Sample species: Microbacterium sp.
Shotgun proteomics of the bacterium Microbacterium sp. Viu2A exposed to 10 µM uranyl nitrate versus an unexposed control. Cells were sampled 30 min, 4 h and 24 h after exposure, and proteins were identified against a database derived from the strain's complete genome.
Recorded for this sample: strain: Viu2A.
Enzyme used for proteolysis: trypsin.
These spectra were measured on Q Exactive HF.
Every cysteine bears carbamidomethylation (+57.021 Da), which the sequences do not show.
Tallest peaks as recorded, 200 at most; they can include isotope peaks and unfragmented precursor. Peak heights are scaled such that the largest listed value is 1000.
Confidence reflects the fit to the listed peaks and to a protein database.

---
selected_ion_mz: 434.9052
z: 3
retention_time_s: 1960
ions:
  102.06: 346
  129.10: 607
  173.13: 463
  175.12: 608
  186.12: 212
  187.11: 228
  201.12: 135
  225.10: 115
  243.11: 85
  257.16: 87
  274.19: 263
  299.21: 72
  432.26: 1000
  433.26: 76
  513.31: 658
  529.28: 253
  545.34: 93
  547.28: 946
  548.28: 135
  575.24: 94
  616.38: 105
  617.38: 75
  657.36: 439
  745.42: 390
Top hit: GKLTAADVDGTVR, very high, 99%
Mods: none
Elemental formula: C54H95N17O20
Calculated monoisotopic mass: 1301.6939 Da
Mass error: -0.1 ppm
Intensity explained: 63%
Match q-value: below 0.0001
Residues the ladder does not order: G1-K2, T4-D7, G10-T11
Ions assigned: y4 432.26, y5 547.28, y1 175.12, internal TV-CO 173.13, b7 657.36, y2 274.19, y5-H2O 529.28, b2 186.12, internal TV 201.12, y5 isotope 548.28, y2-NH3 257.16, y4 isotope 433.26, b3 299.21